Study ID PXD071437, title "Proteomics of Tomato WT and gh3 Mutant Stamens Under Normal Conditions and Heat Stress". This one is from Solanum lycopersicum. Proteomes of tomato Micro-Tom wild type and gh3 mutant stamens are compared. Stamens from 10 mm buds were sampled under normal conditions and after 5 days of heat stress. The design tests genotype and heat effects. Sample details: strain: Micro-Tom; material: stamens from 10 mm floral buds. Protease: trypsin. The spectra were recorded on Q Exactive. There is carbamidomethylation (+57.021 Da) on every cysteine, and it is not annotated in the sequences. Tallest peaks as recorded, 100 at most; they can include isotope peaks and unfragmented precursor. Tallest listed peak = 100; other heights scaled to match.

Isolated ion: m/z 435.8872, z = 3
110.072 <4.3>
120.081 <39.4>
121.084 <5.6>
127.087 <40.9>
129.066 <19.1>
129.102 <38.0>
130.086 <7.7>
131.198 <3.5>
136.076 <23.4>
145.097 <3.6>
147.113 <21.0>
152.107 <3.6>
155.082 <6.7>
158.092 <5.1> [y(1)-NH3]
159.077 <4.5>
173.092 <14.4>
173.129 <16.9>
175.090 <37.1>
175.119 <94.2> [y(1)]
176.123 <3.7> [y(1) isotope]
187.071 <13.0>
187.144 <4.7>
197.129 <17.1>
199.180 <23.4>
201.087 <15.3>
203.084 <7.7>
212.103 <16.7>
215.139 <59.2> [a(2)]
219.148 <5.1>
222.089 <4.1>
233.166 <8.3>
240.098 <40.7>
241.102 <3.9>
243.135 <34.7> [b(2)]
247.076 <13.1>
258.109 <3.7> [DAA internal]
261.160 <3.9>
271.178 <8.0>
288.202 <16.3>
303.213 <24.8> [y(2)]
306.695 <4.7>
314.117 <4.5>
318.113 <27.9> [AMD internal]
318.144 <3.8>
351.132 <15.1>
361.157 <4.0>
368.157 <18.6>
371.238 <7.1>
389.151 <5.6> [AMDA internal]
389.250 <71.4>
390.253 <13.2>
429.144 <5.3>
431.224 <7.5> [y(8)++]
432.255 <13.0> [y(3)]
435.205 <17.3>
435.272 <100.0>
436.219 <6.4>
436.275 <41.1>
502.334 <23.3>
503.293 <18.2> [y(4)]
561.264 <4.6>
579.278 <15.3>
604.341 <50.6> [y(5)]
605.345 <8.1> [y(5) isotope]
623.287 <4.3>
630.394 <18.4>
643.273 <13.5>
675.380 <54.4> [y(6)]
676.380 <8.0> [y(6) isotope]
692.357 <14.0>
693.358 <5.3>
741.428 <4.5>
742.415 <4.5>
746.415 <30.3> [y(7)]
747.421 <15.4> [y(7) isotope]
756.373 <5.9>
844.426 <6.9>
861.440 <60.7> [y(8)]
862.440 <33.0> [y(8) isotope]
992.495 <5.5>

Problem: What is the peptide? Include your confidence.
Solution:
* LEAMDAATAEKR (confidence 99%)

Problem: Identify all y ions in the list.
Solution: y1, y2, y3, y4, y5, y6, y7 and y8.

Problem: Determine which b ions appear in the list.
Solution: b2.